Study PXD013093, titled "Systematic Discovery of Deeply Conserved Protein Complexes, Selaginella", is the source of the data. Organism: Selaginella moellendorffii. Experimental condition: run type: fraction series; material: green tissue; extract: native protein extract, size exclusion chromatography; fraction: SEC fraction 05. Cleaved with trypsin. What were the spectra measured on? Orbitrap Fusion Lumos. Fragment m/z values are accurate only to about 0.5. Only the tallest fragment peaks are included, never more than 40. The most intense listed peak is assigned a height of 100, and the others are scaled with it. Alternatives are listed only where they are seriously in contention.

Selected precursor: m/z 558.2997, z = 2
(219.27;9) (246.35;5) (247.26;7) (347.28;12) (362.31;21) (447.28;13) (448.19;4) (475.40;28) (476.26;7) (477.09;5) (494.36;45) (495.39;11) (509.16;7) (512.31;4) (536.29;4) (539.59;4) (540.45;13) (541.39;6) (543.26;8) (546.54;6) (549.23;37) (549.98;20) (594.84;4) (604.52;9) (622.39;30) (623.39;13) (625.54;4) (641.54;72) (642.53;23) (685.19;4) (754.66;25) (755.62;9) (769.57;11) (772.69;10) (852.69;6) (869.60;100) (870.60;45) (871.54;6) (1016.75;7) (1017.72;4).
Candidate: VFDLFFTAR
Conf.: confident
PTMs: none
Precursor mass error: +3.3 ppm
Bonds covered: 7 of 8
Protein match: AAA+ ATPase domain-containing protein (SELMODRAFT_81522, D8QZM7)
Residues: 196-204
Marked peaks:
- y2, 246.35
- y3, 347.28
- y4, 494.36
- y5, 641.54
- y6, 754.66
- y7, 869.60
- y8, 1016.75
- b2, 247.26
- b3, 362.31
- b4, 475.40
- b5, 622.39
- b6, 769.57
- b5-H2O, 604.52
- a2, 219.27
- p-H2O^2, 549.23
- b4 13C, 476.26
- y4 13C, 495.39
- b5 13C, 623.39
- y5 13C, 642.53
- y6 13C, 755.62
- y8 13C, 1017.72